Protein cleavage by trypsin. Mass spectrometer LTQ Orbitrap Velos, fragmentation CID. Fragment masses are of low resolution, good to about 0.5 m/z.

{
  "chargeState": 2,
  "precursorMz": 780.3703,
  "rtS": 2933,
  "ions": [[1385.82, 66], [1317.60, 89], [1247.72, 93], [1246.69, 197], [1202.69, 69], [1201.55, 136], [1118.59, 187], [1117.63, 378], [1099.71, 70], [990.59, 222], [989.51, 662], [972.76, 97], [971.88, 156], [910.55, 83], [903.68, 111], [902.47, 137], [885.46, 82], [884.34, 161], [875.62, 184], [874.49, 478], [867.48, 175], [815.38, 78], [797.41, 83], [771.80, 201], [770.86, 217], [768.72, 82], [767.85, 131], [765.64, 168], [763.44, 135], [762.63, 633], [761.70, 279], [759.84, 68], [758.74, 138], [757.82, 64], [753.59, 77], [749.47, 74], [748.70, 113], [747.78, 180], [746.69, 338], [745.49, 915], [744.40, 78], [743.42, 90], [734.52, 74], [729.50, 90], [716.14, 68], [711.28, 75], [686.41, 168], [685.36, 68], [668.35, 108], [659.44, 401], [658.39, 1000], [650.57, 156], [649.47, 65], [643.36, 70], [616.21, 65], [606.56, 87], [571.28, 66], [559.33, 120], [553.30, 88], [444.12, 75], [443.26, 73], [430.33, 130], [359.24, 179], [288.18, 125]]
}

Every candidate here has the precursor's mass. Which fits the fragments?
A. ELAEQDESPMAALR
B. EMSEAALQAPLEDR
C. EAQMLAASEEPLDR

Candidate A, ELAEQDESPMAALR. Count of matched b and y ions: 19 for A, 4 for B and 4 for C.

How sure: 99%
Peak labels: 288.18 [y2]; 359.24 [y3]; 430.33 [y4]; 658.39 [y6]; 745.49 [y7]; 874.49 [y8]; 989.51 [y9]; 1117.63 [y10]; 559.33 [y10++]; 1246.69 [y11]; 1317.60 [y12]; 716.14 [y13++]; 443.26 [b4]; 571.28 [b5]; 686.41 [b6]; 815.38 [b7]; 902.47 [b8]; 1201.55 [b11]; 1385.82 [b13]; 1099.71 [y10-H2O]; 650.57 [y12-H2O++]; 553.30 [b5-H2O]; 668.35 [b6-H2O]; 797.41 [b7-H2O]; 884.34 [b8-H2O]; 659.44 [y6 isotope]; 746.69 [y7 isotope]; 875.62 [y8 isotope]; 990.59 [y9 isotope]; 1118.59 [y10 isotope]; 1202.69 [b11 isotope]; 1247.72 [y11 isotope]